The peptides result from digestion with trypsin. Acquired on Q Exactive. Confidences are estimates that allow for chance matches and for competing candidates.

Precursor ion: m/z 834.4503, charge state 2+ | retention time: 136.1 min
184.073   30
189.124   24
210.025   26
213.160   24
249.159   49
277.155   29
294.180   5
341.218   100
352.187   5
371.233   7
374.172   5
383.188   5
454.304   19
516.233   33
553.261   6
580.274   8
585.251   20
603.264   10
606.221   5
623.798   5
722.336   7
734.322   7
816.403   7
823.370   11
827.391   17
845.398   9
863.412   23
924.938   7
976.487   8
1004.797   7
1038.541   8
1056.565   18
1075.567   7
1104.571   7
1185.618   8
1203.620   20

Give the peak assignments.
  189.124 y2
  213.160 b2
  341.218 b3
  352.187 y3
  454.304 b4
  516.233 internal PTTTD
  603.264 internal PTTTDS
  1038.541 b10-H2O
  1056.565 b10
  1185.618 b11-H2O
  1203.620 b11

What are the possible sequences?
LVQLPTTTDSFLYLG - 99%

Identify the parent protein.
Serotransferrin-1 (tf1, P80426), residues 303 to 317; number of other genes with the same peptide: 4.

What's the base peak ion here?
The identity of the m/z 341.218 peak is b3: the first 3 residues (LVQ), charge 1+.

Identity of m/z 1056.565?
The peak at m/z 1056.565 is b10: the first 10 residues (LVQLPTTTDS), charge 1+.

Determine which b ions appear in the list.
b2, b3, b4, b10 and b11.